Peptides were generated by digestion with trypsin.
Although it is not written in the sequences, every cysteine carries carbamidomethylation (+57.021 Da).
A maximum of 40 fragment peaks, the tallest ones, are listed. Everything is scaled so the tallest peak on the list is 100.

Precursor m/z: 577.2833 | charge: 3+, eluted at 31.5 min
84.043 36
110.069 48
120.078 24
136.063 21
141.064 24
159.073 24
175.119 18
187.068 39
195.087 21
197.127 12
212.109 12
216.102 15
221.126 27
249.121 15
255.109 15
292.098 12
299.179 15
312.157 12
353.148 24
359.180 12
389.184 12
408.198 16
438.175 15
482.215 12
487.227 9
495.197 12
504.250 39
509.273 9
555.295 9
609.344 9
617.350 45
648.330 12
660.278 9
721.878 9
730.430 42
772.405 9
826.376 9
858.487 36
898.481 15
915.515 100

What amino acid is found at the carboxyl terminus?
R, that is, arginine.

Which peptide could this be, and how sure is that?
GETFADGHGQLLNTNR
Conf.: 99%

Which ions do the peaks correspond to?
mz,ion
175.119,y1
504.250,y4
617.350,y5
730.430,y6
858.487,y7
915.515,y8
555.295,y10^2
648.330,y12^2
721.878,y13^2
772.405,y14^2
187.068,b2
487.227,y4-NH3
898.481,y8-NH3
660.278,b7-H2O
159.073,a2
195.087,internal-GH
216.102,internal-NT
221.126,internal-TF-CO
249.121,internal-TF
299.179,internal-GQL
84.043,imm. E-H2O
110.069,imm. H
120.078,imm. F

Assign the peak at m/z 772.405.
Identity of m/z 772.405: y14^2 - the last 14 residues (TFADGHGQLLNTNR), charge 2+.

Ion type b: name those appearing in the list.
b2.

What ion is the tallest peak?
m/z 915.515, ion y8, the last 8 residues (GQLLNTNR), charge 1+.